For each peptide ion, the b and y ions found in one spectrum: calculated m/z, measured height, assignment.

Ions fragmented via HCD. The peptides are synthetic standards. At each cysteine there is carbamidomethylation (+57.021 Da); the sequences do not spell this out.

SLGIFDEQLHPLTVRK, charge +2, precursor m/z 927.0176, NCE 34
147.11 : 18 "y1+"
201.12 : 28 "b2+"
258.14 : 50 "b3+"
371.23 : 8 "b4+"
503.33 : 11 "y4+"
713.47 : 100 "y6+"
741.91 : 10 "y12++"
762.37 : 10 "b7+"
850.53 : 50 "y7+"
963.61 : 24 "y8+"
1091.67 : 19 "y9+"
1140.57 : 13 "b10+"
1220.71 : 16 "y10+"
1335.74 : 19 "y11+"
1482.81 : 35 "y12+"
1652.91 : 7 "y14+"

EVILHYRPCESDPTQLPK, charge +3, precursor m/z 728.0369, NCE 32
147.11 : 13 "y1+"
229.12 : 49 "b2+"
244.17 : 100 "y2+"
342.20 : 23 "b3+"
342.21 : 23 "y6++"
357.25 : 11 "y3+"
455.29 : 3 "b4+"
485.31 : 2 "y4+"
636.30 : 7 "y11++"
649.32 : 3 "b10++"
683.41 : 28 "y6+"
714.35 : 8 "y12++"
750.35 : 20 "b12++"
795.88 : 24 "y13++"
798.88 : 2 "b13++"
849.40 : 11 "b14++"
864.41 : 37 "y14++"
885.47 : 3 "y8+"
913.43 : 12 "b15++"
920.95 : 23 "y15++"
969.97 : 7 "b16++"
977.50 : 16 "y16++"
1014.51 : 2 "y9+"
1174.54 : 2 "y10+"
1271.59 : 6 "y11+"
1499.69 : 4 "b12+"

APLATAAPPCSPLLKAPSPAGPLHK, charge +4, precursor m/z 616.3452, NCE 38
147.11 : 33 "y1+"
169.10 : 45 "b2+"
282.18 : 46 "b3+"
284.17 : 28 "y2+"
353.22 : 20 "b4+"
360.21 : 27 "y7++"
452.26 : 13 "y9++"
454.27 : 17 "b5+"
487.77 : 4 "y10++"
494.31 : 14 "y4+"
525.30 : 43 "b6+"
551.33 : 38 "y5+"
551.82 : 20 "y11++"
596.34 : 100 "b7+"
608.36 : 7 "y12++"
622.37 : 25 "y6+"
693.39 : 16 "b8+"
713.43 : 17 "y14++"
719.42 : 46 "y7+"
806.45 : 15 "y8+"
885.49 : 23 "y17++"
903.50 : 62 "y9+"
934.02 : 10 "y18++"
974.54 : 36 "y10+"
1102.64 : 15 "y11+"
1134.56 : 15 "b12+"

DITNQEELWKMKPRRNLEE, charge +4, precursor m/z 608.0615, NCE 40
148.06 : 100 "y1+"
229.12 : 28 "b2+"
457.25 : 7 "y7++"
521.29 : 7 "y8++"
586.81 : 25 "y9++"
650.86 : 26 "y10++"
743.90 : 31 "y11++"
800.44 : 29 "y12++"
864.96 : 36 "y13++"
929.49 : 33 "y14++"
993.51 : 17 "y15++"

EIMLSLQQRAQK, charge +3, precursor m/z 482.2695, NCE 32
147.11 : 23 "y1+"
243.13 : 11 "b2+"
275.17 : 2 "y2+"
346.21 : 2 "y3+"
379.72 : 12 "y6++"
436.26 : 23 "y7++"
479.78 : 100 "y8++"
502.31 : 10 "y4+"
536.32 : 67 "y9++"
601.84 : 51 "y10++"
630.37 : 22 "y5+"
658.38 : 2 "y11++"
758.43 : 31 "y6+"
871.51 : 10 "y7+"
958.54 : 29 "y8+"

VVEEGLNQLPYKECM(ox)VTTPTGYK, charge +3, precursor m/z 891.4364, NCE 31
147.11 : 15 "y1+"
199.14 : 99 "b2+"
310.18 : 8 "y2+"
328.19 : 26 "b3+"
367.20 : 17 "y3+"
468.25 : 7 "y4+"
514.25 : 8 "b5+"
565.30 : 93 "y5+"
666.35 : 27 "y6+"
715.84 : 24 "y12++"
741.38 : 7 "b7+"
767.39 : 35 "y7+"
845.89 : 100 "y14++"
866.46 : 21 "y8+"
869.44 : 10 "b8+"
902.44 : 35 "y15++"
982.52 : 8 "b9+"
1023.49 : 19 "y17++"
1108.54 : 34 "y19++"
1173.06 : 16 "y20++"
1173.53 : 31 "y10+"
1237.58 : 26 "y21++"
1287.12 : 9 "y22++"
1302.57 : 15 "y11+"
1690.78 : 24 "y14+"